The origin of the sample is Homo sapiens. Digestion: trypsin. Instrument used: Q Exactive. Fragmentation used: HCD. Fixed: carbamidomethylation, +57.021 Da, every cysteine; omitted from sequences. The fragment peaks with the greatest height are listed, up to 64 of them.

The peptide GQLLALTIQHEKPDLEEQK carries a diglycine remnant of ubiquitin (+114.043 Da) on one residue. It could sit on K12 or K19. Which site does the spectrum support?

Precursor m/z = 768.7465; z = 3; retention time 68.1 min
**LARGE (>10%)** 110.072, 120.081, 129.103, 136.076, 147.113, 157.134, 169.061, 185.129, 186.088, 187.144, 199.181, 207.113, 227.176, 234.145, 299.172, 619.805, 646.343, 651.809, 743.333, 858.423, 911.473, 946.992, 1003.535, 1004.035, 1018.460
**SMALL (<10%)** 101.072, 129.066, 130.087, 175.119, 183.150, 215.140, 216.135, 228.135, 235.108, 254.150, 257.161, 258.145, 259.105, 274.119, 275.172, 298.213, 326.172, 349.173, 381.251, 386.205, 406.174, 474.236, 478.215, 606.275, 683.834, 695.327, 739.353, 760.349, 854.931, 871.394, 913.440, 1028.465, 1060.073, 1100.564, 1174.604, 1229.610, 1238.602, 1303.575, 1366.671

Site = K12; peptide = GQLLALTIQHEK[GG]PDLEEQK. Take y1 at 147.113, y5 at 646.343 and y7 at 858.423: this evidence fits K12 and not K19.

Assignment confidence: secure, 99%
Assignments: 186.088 is b2, 299.172 is b3, 169.061 is b2-17, 946.992 is y15(2+), 858.423 is y7, 185.129 is internal-LA, 129.103 is y1-18, 157.134 is internal-LA-28, 1004.035 is y16(2+) iso1, 911.473 is y14(2+), 147.113 is y1, 199.181 is internal-LL-28, 646.343 is y5, 110.072 is immonium H, 187.144 is internal-LT-28, 227.176 is internal-LL, 1003.535 is y16(2+), 275.172 is y2, 854.931 is y13(2+), 258.145 is y2-17, 130.087 is y1-17, 1060.073 is y17(2+), 683.834 is y10(2+), 257.161 is y2-18, 298.213 is internal-LLA, 386.205 is y3-18, 215.140 is internal-LT, 326.172 is internal-PDL, 739.353 is y11-17(2+), 101.072 is immonium Q, 1229.610 is y9, 1100.564 is y8, 1366.671 is y10